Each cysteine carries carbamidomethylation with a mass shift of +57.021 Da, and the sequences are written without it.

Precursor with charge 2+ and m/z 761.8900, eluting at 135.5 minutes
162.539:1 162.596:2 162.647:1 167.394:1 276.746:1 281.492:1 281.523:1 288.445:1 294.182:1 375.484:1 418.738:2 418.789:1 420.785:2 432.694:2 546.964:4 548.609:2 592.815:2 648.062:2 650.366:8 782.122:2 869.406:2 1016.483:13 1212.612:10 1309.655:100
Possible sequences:
- VNPPVFDMTAYLR	90%
Elemental formula: C70H107N17O19S
Calculated monoisotopic mass: 1521.7650 Da
Mass error: +0.3 ppm
Explained intensity: 77%
Protein: Profilin (LOC113065774, A0A6P6M903)
Measured neutral mass: 1521.765 Da
Assigned peaks: 1309.655 (y11), 1016.483 (y8), 1212.612 (y10), 869.406 (y7), 294.182 (internal-PPV)

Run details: Sample source (organism): Carassius carassius. Experimental condition: material: brain; extract: phosphopeptides (TiO2 enrichment). Digestion: trypsin. Acquisition instrument: Q Exactive.